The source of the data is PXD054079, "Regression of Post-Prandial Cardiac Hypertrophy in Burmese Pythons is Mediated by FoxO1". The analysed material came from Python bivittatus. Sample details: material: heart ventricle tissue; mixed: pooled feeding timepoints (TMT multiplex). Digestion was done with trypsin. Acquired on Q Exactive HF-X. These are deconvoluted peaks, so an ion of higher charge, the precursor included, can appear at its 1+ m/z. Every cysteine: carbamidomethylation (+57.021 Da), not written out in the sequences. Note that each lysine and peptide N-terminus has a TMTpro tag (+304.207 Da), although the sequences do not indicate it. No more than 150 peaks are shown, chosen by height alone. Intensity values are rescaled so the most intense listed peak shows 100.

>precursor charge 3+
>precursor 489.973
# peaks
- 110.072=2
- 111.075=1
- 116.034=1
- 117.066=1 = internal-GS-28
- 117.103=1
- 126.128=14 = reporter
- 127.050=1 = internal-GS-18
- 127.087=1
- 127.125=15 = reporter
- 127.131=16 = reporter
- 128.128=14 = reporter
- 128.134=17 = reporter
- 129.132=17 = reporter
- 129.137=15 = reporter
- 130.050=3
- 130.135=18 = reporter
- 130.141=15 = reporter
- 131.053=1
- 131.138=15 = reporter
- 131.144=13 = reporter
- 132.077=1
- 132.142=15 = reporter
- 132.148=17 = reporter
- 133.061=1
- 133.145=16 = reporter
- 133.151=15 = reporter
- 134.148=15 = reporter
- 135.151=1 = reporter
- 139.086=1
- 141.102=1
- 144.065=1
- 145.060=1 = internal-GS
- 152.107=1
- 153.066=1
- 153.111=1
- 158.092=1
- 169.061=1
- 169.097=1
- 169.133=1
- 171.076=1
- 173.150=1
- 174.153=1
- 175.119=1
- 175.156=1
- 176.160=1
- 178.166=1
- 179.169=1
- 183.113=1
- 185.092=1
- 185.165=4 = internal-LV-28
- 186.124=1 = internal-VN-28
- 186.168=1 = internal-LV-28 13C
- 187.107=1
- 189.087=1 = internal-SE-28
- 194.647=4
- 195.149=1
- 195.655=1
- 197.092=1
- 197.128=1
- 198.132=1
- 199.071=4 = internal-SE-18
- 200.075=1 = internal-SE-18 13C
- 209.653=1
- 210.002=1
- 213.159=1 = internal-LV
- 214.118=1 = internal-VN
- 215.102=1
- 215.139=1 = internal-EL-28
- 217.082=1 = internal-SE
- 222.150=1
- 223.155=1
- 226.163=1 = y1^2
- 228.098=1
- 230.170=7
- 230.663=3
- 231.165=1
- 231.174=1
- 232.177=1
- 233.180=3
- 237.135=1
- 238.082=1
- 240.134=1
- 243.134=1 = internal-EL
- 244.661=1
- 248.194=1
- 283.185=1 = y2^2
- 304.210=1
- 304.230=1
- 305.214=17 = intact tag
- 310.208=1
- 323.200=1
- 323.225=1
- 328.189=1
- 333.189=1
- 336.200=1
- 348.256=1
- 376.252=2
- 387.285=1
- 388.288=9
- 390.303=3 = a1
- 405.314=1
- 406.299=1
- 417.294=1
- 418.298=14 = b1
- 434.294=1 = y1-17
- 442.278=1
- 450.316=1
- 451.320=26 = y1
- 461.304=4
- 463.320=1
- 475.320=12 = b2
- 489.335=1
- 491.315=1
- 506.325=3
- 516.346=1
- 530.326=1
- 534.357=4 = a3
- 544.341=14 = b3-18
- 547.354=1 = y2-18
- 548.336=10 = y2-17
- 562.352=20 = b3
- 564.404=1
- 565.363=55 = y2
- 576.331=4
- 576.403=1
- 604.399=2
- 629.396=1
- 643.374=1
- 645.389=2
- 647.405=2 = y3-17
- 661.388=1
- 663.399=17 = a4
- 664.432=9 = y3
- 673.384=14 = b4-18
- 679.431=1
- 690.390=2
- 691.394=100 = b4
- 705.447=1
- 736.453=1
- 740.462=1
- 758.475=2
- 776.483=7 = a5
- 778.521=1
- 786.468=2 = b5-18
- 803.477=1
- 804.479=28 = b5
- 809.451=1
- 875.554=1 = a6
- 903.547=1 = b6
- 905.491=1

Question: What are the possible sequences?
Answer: LGSELVNK
Estimated probability: 0.99

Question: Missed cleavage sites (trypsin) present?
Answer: Zero missed sites.

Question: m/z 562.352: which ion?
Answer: m/z 562.352: b3, the first 3 residues (LGS), charge 1+.

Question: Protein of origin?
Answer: Myomesin-1-like (LOC103061972, A0A9F2QWU4), residues 107 to 114.

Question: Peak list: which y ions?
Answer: y1, y2 and y3.